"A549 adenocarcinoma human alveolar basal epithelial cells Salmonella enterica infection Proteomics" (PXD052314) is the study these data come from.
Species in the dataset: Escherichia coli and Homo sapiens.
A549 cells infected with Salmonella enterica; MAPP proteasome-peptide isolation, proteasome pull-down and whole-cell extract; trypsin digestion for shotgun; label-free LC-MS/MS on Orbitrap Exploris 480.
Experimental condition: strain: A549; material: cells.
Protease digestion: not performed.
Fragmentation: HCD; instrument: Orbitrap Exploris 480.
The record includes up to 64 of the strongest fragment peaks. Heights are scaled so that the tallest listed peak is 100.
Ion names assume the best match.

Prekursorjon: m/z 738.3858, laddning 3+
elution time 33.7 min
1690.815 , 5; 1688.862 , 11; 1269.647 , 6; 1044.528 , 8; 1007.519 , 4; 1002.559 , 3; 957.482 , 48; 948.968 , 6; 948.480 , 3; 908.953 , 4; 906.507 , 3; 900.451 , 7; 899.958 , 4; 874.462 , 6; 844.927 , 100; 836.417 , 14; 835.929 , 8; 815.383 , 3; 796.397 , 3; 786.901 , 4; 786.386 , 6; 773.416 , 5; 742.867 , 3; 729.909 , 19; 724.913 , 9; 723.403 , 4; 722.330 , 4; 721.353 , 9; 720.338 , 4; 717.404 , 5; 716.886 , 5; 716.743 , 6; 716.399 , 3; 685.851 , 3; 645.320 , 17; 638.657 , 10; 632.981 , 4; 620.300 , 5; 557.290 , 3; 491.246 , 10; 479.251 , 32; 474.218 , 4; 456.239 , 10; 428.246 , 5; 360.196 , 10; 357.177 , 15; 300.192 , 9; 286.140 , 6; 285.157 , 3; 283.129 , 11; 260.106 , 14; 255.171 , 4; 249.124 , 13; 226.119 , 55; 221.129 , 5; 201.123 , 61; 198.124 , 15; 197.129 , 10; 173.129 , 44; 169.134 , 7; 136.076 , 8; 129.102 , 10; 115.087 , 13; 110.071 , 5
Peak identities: 844.93 y16++; 201.12 b2+; 226.12 int. PQ; 957.48 y18++; 173.13 a2+; 645.32 y6+; 198.12 int. PQ-CO; 836.42 y16-NH3++; 197.13 int. VP; 638.66 y18+++; 300.19 b3+; 835.93 y16-H2O++; 169.13 int. VP-CO; 900.45 y17-H2O++ isotope; 948.97 y18-NH3++; 874.46 y8+; 773.42 y7+; 899.96 y17-H2O++; 908.95 y17++; 796.40 y15++; 1002.56 y9+; 948.48 y18-H2O++
First choice: SLVPQPSSTGEQKTKPTQNSV (90%)
Formula: C93H157N27O35; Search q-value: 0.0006; Species: Homo sapiens; Neutral mass: 2212.136 Da